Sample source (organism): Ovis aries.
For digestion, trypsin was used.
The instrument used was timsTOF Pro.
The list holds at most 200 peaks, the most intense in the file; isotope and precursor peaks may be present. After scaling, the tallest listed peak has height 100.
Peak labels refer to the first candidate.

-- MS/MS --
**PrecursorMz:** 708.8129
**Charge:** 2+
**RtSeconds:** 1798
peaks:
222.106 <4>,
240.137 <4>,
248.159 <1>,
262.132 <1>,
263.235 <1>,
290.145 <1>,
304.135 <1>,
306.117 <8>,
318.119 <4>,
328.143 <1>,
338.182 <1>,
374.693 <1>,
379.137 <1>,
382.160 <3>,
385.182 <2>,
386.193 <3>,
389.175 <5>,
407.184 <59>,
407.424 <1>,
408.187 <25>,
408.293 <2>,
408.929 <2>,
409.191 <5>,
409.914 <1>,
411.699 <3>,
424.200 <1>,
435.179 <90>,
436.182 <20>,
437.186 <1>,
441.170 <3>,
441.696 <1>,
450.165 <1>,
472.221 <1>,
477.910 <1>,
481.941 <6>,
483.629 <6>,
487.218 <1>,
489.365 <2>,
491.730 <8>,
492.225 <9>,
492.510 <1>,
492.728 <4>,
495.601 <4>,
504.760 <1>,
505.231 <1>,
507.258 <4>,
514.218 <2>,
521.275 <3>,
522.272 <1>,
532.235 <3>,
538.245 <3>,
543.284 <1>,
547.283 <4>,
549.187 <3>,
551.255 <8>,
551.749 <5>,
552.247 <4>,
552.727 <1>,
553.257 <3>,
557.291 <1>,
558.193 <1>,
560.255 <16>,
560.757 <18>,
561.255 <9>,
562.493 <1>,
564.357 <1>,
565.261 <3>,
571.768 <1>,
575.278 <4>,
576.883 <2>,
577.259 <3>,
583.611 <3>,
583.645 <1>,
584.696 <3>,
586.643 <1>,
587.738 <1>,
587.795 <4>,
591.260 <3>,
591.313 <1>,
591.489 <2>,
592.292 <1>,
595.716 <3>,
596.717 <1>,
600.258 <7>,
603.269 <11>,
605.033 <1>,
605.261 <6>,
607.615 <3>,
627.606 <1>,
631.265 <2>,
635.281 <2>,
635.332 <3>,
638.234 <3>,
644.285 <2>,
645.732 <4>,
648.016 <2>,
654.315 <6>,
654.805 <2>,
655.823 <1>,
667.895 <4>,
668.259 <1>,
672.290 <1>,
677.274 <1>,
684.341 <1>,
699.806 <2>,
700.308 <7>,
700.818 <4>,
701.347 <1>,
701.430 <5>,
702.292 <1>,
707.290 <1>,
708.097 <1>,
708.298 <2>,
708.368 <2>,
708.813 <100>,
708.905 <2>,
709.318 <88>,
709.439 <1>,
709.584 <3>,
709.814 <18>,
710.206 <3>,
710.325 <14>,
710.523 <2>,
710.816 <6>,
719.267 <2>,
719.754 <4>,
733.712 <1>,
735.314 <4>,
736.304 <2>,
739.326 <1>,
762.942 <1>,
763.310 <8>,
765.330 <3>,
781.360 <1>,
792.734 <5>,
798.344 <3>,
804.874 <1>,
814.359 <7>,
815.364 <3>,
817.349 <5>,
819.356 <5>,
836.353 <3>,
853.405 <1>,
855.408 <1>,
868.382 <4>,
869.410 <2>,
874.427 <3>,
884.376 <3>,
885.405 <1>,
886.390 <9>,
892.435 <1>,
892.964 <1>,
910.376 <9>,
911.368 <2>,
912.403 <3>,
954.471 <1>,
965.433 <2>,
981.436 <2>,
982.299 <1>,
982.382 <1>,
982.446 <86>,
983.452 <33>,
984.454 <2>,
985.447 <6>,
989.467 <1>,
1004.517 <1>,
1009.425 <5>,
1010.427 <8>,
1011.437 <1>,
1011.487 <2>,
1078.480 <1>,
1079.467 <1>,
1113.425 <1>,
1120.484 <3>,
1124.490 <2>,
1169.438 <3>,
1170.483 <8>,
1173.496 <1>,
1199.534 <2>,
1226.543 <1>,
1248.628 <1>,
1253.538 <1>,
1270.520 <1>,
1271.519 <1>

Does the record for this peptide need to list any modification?
Yes, the peptide is modified: cyclisation to pyroglutamate on the N-terminus, carbamidomethylation on C6 and carbamidomethylation on C9.

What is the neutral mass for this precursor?
Take the m/z, subtract 1.00728, multiply what remains by 2, and you get 1415.611 Da.

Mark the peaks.
y2 = 248.159, y4 = 507.258, y6 = 814.359, y7 = 885.405, y8 = 982.446, y8^2 = 491.730, y9^2 = 560.255, b3 = 435.179, b4 = 532.235, b5 = 603.269, b6 = 763.310, b6^2 = 382.160, b7 = 910.376, b8 = 1009.425, b8^2 = 505.231, b10 = 1270.520, y7-NH3 = 868.382, y8-NH3 = 965.433, y9-H2O^2 = 551.255, y9-NH3^2 = 551.749, y10-H2O^2 = 644.285, b4-H2O = 514.218, a3 = 407.184, a5 = 575.278, prec-H2O^2 = 699.806, prec-NH3^2 = 700.308, prec^2 = 708.813, a3 13C = 408.187, a3 13C2 = 409.191, b3 13C = 436.182, b3 13C2 = 437.186, y9-NH3^2 13C = 552.247, y9^2 13C = 560.757, y9^2 13C2 = 561.255, prec^2 13C = 709.318, prec^2 13C2 = 709.814, y6 13C = 815.364, y8 13C = 983.452, y8 13C2 = 984.454, b10 13C = 1271.519

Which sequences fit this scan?
(pyro)-QWHPAC(cam)FVC(cam)TK, probability 0.99

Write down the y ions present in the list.
y2, y4, y6, y7, y8 and y9.

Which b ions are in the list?
b3, b4, b5, b6, b7, b8 and b10.

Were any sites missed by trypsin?
No, none.